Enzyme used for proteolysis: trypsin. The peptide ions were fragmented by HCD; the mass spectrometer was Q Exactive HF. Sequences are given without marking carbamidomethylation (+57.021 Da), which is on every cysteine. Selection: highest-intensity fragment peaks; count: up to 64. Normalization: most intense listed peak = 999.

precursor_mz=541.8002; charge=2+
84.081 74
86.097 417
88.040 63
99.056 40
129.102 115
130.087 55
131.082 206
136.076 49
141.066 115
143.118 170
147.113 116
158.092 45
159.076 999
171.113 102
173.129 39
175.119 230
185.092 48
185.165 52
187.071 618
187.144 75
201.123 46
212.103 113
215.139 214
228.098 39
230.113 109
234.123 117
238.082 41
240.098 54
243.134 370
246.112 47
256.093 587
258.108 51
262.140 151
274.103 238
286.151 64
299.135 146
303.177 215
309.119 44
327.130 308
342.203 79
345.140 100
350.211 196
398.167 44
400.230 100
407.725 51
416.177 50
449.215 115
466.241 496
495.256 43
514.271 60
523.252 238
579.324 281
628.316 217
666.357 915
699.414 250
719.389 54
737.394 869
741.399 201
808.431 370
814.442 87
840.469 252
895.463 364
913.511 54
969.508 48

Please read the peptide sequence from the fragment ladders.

Neutral mass 1081.586 Da (precursor m/z 541.8002, 2+).

y series read C-terminus first; origin at water plus a proton (19.018):
y1 175.119: +156.101 = R
y(n) 303.177: +128.058 = a gap that fits Q, or A + G (order open)
y(n) 400.230: +97.053 = P
y(n) 514.271: +114.041 = N
y(n) 628.316: +114.045 = N
y(n) 741.399: +113.083 = L/I
y(n) 840.469: +99.070 = V
y(n) 969.508: +129.039 = E
Whole peptide (MH+) minus the last y ion: 113.09 = L/I

b ladder, read from the N-terminal end, beginning with a proton (1.007):
b2 243.134: +242.127 = a gap that fits E + L/I, or K + N (order open)
b3 342.203: +99.069 = V

Putting the steps together: LEVLNNP<128.058>R. This is not a full sequence. L = Leu or Ile.

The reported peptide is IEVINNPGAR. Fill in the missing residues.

Gap 128.058 -> GA (128.059)
Peptide mass: 1081.588 Da (calculated).

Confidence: near certain
Fragment matches:
ion	m/z
imm L/I	86.097
y1-NH3	158.092
y1	175.119
a2	215.139
b2	243.134
y3-NH3	286.151
y3	303.177
b3	342.203
y4	400.230
y5	514.271
y6	628.316
y7	741.399
y8	840.469
y9	969.508
Likely also present: DASAASIYGAR/2 at m/z 541.26, with b2 187.071, b3 274.103, b4 345.140, b5 416.177, y4 466.241, y5 579.324, y6 666.357, y7 737.394, y8 808.431, y9 895.463